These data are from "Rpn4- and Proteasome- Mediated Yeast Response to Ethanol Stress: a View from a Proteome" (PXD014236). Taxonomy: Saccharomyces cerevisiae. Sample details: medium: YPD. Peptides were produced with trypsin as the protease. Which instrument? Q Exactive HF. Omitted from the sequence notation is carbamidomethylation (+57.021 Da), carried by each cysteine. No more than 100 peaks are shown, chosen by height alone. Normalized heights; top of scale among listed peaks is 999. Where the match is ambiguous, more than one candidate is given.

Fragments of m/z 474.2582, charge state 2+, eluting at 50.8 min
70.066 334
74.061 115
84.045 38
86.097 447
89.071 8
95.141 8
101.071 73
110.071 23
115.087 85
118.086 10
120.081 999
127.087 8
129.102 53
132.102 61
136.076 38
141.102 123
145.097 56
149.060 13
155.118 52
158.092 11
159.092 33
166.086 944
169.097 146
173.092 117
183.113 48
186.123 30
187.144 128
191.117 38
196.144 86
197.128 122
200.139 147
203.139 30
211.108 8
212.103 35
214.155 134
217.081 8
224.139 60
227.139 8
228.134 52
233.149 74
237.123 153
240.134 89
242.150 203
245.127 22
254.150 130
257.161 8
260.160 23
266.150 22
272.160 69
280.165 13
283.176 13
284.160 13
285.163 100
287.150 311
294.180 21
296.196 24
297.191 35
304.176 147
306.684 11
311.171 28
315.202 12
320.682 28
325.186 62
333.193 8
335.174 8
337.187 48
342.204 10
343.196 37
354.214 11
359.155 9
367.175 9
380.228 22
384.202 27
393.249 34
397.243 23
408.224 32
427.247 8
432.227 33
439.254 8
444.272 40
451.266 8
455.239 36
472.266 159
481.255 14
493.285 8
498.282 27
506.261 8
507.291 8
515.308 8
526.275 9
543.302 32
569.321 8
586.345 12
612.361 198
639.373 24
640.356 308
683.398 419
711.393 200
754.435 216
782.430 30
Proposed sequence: FRPAPAAAF
Match probability: 99%
Theoretical neutral mass: 946.5025 Da; Mass error: -0.7 ppm; Share of listed intensity explained: 61%; Cleavages seen: 6 of 8; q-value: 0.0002; Source protein: V-type proton ATPase catalytic subunit A (VMA1, P17255); Location: 687-695; Species: Saccharomyces cerevisiae; Measured neutral mass: 946.502 Da
Matched peaks: 70.066 [Imm-P] | 120.081 [Imm-F] | 141.102 [internal-PA-CO] | 166.086 [y(1)] | 169.097 [internal-PA] | 237.123 [y(2)] | 240.134 [internal-APA] | 266.150 [internal-PAP] | 285.163 [b(5)++] | 287.150 [b(2)-NH3] | 304.176 [b(2)] | 311.171 [internal-APAA] | 320.682 [b(6)++] | 337.187 [internal-PAPA] | 384.202 [b(3)-NH3] | 408.224 [internal-PAPAA] | 444.272 [a(4)] | 455.239 [b(4)-NH3] | 472.266 [b(4)] | 569.321 [b(5)] | 612.361 [a(6)] | 640.356 [b(6)] | 683.398 [a(7)] | 711.393 [b(7)] | 754.435 [a(8)] | 782.430 [b(8)]